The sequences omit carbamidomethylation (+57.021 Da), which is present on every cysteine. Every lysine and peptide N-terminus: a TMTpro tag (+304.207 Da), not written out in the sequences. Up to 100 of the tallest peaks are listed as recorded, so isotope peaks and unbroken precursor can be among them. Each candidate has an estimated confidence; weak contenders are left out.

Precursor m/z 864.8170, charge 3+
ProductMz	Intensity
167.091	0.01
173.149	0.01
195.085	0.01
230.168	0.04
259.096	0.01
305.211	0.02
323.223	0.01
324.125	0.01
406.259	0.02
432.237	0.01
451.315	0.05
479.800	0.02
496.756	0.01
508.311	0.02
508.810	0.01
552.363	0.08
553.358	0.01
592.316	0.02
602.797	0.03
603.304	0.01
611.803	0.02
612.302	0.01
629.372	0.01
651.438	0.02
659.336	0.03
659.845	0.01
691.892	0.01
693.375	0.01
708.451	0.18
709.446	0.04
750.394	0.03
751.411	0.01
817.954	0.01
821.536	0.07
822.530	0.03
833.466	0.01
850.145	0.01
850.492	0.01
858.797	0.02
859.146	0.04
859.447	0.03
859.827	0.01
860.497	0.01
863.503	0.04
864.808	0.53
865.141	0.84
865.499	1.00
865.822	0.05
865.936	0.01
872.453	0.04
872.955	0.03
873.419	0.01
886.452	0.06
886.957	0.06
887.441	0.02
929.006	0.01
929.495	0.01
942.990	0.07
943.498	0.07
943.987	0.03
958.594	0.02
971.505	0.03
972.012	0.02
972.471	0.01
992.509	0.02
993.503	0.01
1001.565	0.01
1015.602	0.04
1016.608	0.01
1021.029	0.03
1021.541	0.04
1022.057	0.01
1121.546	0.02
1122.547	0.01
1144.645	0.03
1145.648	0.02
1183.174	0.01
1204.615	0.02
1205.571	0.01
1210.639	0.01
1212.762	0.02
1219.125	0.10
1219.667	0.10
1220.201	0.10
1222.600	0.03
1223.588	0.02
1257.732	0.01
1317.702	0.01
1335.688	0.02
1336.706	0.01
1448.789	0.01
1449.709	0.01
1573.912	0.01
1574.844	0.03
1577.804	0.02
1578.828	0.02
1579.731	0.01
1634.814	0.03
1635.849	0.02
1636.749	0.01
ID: TGETGIEETILEGHLGVTK
Reliability: probable, 90%
Next best: none close
PTMs: only the fixed ones
Elemental formula: C101[13C]14H192N24[15N]4O38
Share of listed intensity explained: 55%
Cleavages seen: 16 of 18
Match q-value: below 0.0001
Residues whose order the peaks leave open: G2-E3, I6-E7
Peak identities: y(1) at 451.315; y(2) at 552.363; y(3) at 651.438; y(4) at 708.451; y(5) at 821.536; y(6) at 958.594; y(6)++ at 479.800; y(7) at 1015.602; y(7)++ at 508.311; y(8) at 1144.645; y(9) at 1257.732; y(9)++ at 629.372; b(1) at 406.259; b(3) at 592.316; b(4) at 693.375; b(5) at 750.394; b(7) at 992.509; b(8) at 1121.546; b(9) at 1222.600; b(10) at 1335.688; b(11) at 1448.789; b(12) at 1577.804; b(13) at 1634.814; b(14)++ at 886.452; b(15)++ at 942.990; b(16)++ at 971.505; b(17)++ at 1021.029; b(9)-H2O at 1204.615; b(10)-H2O at 1317.702; parent-H2O+++ at 858.797; parent-NH3+++ at 859.146; parent+++ at 864.808; int. GH-CO at 167.091; int. GH at 195.085; int. EGH at 324.125; tag ion at 305.211; y(7)++ isotope at 508.810; parent+++ isotope at 865.141; b(14)++ isotope at 886.957; b(15)++ isotope at 943.498; b(16)++ isotope at 972.012; y(7) isotope at 1016.608; b(8) isotope at 1122.547; y(8) isotope at 1145.648

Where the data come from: The study covers Homo sapiens and Bos taurus. The sample: strain: Expi293; material: cell line tryptic peptides; treatment: Tris quench. Digestion of the proteins employed trypsin. Mass spectrometer: Orbitrap Ascend. Fragmentation method: HCD.